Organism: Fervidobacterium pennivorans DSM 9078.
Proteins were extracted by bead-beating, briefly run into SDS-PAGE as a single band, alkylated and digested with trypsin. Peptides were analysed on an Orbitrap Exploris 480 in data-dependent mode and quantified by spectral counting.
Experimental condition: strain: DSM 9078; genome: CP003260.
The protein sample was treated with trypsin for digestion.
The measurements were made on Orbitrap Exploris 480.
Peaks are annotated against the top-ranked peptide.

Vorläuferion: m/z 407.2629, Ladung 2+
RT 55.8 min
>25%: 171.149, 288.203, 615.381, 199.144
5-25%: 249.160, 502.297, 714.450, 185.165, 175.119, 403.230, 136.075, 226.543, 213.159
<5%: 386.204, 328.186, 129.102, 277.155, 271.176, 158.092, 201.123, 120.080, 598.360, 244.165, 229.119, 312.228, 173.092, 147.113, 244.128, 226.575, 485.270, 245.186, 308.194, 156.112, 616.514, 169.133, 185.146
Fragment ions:
y(1) +R: 175.119
y(2) +L: 288.203
y(3) +D: 403.230
y(4) +V: 502.297
y(5) +L: 615.381
y(5)^2: 308.194
y(6) +V: 714.450
b(2) +VV: 199.144
b(3) +L: 312.228
y(1)-NH3: 158.092
y(2)-NH3: 271.176
y(3)-NH3: 386.204
y(4)-NH3: 485.270
y(5)-NH3: 598.360
a(2): 171.149
VL-CO internal: 185.165
DL-CO internal: 201.123
VL internal: 213.159
DL internal: 229.119
LVD internal: 328.186
Candidates, best first: {"VVLVDLR": 0.99}
Modified residues: none; Calculated monoisotopic mass: 812.5120 Da; Mass error: -0.9 ppm; Intensity explained: 86%; Backbone bonds with an ion: 6 of 6; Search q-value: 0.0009; Protein: PDZ domain-containing protein (Ferpe_1159, H9UCL5); Position in protein: 282-288; Organism: Fervidobacterium pennivorans; Residues whose order the peaks leave open: none